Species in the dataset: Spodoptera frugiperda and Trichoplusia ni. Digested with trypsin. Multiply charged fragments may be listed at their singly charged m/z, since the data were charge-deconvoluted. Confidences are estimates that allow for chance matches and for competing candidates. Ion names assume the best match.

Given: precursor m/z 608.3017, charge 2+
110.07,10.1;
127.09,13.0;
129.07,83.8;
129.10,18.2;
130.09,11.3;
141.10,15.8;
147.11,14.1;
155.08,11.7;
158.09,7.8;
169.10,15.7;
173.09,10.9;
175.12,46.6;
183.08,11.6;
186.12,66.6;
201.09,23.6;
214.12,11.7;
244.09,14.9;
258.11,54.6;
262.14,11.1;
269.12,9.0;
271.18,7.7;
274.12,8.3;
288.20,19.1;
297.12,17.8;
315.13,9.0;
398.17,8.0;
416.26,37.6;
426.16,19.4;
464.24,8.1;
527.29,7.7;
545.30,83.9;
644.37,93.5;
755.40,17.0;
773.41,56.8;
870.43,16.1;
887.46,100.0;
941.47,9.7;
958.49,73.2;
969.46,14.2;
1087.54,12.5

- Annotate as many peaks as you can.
  - y1 +R, 175.12
- y2 +L, 288.20
- y3 +Q, 416.26
- y4 +E, 545.30
- y5 +V, 644.37
- y6 +E, 773.41
- y7 +N, 887.46
- y8 +A, 958.49
- y9 +E, 1087.54
- b2 +GA, 129.07
- b3 +E, 258.11
- y1-NH3, 158.09
- y2-NH3, 271.18
- y4-H2O, 527.29
- y6-H2O, 755.40
- y7-NH3, 870.43
- y8-NH3, 941.47
- b5-NH3, 426.16
- internal-AE-CO, 173.09
- internal-AE-H2O, 183.08
- internal-AE, 201.09
- internal-NE, 244.09
- internal-EAN-H2O, 297.12
- internal-EAN, 315.13

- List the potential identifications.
  GAEANEVEQLR
Probability correct: 99%

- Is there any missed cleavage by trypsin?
  There are none.

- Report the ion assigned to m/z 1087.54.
  m/z 1087.54 is labelled y9, which refers to the last 9 residues (EANEVEQLR), charge 1+.